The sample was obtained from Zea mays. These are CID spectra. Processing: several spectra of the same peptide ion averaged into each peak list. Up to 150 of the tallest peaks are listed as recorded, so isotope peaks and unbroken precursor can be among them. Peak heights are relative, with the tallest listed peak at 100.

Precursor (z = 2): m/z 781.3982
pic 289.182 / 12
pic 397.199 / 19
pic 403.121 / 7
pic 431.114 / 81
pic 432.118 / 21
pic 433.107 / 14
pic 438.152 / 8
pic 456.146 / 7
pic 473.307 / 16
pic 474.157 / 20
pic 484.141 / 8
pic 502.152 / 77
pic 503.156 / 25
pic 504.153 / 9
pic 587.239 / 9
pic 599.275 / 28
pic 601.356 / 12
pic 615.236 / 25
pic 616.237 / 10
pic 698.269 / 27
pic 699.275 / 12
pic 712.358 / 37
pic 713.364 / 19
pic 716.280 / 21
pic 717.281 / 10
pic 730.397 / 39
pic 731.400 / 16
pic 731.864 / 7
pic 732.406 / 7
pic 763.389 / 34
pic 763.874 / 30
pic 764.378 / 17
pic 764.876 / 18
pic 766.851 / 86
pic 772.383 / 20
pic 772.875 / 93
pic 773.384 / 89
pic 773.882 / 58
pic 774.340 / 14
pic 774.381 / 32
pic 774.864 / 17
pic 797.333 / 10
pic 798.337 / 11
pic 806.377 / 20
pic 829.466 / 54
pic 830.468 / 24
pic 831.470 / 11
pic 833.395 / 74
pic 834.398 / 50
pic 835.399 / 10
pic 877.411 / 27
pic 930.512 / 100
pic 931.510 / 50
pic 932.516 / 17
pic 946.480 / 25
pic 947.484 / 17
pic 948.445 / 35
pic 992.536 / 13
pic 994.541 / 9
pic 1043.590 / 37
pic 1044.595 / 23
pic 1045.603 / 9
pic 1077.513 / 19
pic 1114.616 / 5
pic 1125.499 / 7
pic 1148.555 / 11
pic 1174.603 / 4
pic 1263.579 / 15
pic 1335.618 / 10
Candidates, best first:
- QM[Oxidation]N[Deamidated]GALTVEQALAAK (confidence 98%)
Modifications: oxidation on M2 and deamidation on N3
Formula: C65H112N18O24S
Assignments: 289.182 -> y3, 431.114 -> b4-NH3, 432.118 -> b4-NH3 M+1, 502.152 -> b5-NH3, 503.156 -> b5-NH3 M+1, 504.153 -> b5-NH3 M+2, 601.356 -> y6, 615.236 -> b6-NH3, 616.237 -> b6-NH3 M+1, 716.280 -> b7-NH3, 717.281 -> b7-NH3 M+1, 730.397 -> y7, 731.400 -> y7 M+1, 732.406 -> y7 M+2, 772.383 -> p-H2O++, 772.875 -> p-NH3++, 773.384 -> p-NH3++ M+1, 773.882 -> p-NH3++ M+2, 774.381 -> p-NH3++ M+3, 829.466 -> y8, 830.468 -> y8 M+1, 831.470 -> y8 M+2, 930.512 -> y9, 931.510 -> y9 M+1, 932.516 -> y9 M+2, 1043.590 -> y10, 1044.595 -> y10 M+1, 1045.603 -> y10 M+2, 1114.616 -> y11